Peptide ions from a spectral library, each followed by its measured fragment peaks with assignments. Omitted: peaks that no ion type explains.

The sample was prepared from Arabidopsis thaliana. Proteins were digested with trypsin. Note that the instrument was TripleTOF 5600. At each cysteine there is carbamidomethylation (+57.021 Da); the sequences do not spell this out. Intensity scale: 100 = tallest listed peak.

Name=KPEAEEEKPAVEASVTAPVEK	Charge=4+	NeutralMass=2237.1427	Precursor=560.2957
129.102 [10.8%] "y1-H2O"
169.096 [11.5%] "b3-H2O^2+"
169.134 [10.6%] "int. PV-CO"
197.128 [7.3%] "int. PV"
227.103 [8.9%] "int. PE"
258.145 [21.7%] "y2-H2O"
268.166 [8.3%] "int. PAV"
276.155 [16.7%] "y2"
298.140 [8.5%] "int. PEA"
326.171 [16.7%] "int. PVE"
337.187 [6.7%] "b3-H2O"
375.225 [8.2%] "y3"
397.208 [10.4%] "int. PAVE"
426.236 [6.5%] "b4"
427.182 [6.9%] "int. PEAE"
472.277 [69.1%] "y4"
543.314 [29.7%] "y5"
555.276 [16.9%] "b5"
644.362 [100.0%] "y6"
684.321 [14.0%] "b6"
743.430 [17.8%] "y7"
795.350 [8.6%] "b7-H2O"
813.363 [24.7%] "b7"
830.464 [11.6%] "y8"
923.450 [5.5%] "b8-H2O"
941.461 [10.6%] "b8"
1208.616 [15.1%] "b11"
1337.665 [17.4%] "b12"
1408.699 [12.9%] "b13"
1477.716 [22.2%] "b14-H2O"
1495.729 [18.9%] "b14"
Confidence: very strong, 99%